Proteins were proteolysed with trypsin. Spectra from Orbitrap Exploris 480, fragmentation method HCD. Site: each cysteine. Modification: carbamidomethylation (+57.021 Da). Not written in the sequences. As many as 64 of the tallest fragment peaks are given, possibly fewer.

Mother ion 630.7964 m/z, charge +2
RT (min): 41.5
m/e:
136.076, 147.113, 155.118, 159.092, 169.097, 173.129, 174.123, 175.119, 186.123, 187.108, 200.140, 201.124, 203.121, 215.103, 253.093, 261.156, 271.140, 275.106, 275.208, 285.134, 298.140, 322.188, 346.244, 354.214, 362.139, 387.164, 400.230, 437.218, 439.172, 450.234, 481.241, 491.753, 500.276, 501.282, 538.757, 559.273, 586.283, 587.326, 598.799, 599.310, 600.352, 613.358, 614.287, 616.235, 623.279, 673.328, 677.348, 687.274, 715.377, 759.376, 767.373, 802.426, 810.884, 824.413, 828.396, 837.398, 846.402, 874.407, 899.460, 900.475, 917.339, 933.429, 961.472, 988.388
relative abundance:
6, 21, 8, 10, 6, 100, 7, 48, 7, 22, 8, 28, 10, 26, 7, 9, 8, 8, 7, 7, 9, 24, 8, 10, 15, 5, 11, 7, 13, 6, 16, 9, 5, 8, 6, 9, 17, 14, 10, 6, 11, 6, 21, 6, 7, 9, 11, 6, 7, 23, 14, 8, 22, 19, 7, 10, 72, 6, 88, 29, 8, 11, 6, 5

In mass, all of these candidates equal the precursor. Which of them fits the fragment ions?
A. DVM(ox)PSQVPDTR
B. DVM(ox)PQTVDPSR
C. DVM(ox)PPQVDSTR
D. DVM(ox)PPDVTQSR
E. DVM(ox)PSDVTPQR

Option E.

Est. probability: 99%
What each peak is:
899.460	y8
175.119	y1
215.103	b2
187.108	a2
362.139	b3
400.230	y3
600.352	y5
598.799	prec-CH4SO²⁺
298.140	b3-CH4SO
501.282	y4
715.377	y6
450.234	y8²⁺